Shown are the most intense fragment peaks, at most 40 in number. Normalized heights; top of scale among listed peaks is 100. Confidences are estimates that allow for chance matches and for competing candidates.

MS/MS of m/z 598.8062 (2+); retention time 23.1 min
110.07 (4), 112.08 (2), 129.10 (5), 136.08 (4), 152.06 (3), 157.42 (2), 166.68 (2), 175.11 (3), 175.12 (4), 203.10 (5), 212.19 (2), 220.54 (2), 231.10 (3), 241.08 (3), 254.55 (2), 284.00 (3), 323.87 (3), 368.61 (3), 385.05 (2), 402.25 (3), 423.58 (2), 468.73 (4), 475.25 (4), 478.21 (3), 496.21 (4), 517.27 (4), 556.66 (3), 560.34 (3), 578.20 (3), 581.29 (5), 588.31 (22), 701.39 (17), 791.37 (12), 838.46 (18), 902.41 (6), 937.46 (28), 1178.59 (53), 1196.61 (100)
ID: ETQHIADQVR
Certainty: almost certain, 99%
Mods: none
Chemical formula: C49H81N17O18
Error: +2.8 ppm
Intensity explained: 54%
Protein match: Cystatin-B (CSTB, P04080)
Residues: 15-24
Order not shown by the fragments: E1-T2, Q8-V9
Fragment matches:
  1196.61 prec
  588.31 y5
  838.46 y7
  701.39 y6
  203.10 a2
  175.12 y1
  517.27 y4
  496.21 b4
  475.25 y8-NH3++
  110.07 imm H
  478.21 b4-H2O
  402.25 y3
  231.10 b2

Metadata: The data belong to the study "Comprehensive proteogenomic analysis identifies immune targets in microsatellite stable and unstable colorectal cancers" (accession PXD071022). Sample: Homo sapiens. Sample conditions: material: primary tumor tissue (colon); clinical group: colorectal adenocarcinoma; extract: HLA class I peptides (W6/32 immunoprecipitation). Keep in mind that nobody digested this sample with a protease before measuring it. Instrument for these spectra: Orbitrap Ascend.